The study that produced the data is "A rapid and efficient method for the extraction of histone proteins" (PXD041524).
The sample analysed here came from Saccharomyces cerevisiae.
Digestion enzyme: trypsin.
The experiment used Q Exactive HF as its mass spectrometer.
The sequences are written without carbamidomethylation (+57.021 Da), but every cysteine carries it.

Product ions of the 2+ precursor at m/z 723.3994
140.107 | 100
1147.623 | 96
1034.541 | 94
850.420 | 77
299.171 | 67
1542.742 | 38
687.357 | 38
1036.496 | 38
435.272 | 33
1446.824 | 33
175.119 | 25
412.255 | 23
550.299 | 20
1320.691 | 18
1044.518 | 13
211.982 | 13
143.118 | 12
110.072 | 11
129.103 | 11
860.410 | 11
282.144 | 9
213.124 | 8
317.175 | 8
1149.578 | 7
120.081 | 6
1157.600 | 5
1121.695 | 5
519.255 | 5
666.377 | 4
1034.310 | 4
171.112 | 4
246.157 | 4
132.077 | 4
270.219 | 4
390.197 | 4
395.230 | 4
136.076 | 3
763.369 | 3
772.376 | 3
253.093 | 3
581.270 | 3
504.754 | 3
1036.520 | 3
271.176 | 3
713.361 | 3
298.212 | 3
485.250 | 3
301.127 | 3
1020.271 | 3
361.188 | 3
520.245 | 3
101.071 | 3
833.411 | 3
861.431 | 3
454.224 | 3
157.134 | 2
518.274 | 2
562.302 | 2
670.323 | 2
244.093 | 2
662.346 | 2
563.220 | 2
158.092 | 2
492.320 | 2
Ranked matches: {"NK[+56.0262]LK[+56.0262]YHDFLR": "90%"}
Molecular formula: C68H104N18O17; Calculated monoisotopic mass: 1444.7827 Da; Share of listed intensity explained: 57%; Bonds covered: 8 of 9; Measured neutral mass: 1444.784 Da; Order not fixed by the main ion series: F8-L9
Fragment matches: 110.072 (imm. H), 120.081 (imm. F), 136.076 (imm. Y), 158.092 (y1-17), 175.119 (y1), 253.093 (HD internal), 270.219 (K[+56.0262]L-28 internal), 271.176 (a2), 282.144 (b2-17), 298.212 (K[+56.0262]L internal), 299.171 (b2), 301.127 (YH internal), 395.230 (b3-17), 412.255 (b3), 435.272 (y3), 485.250 (K[+56.0262]YH internal), 550.299 (y4), 666.377 (y9^2), 687.357 (y5), 850.420 (y6), 1034.541 (y7), 1147.623 (y8)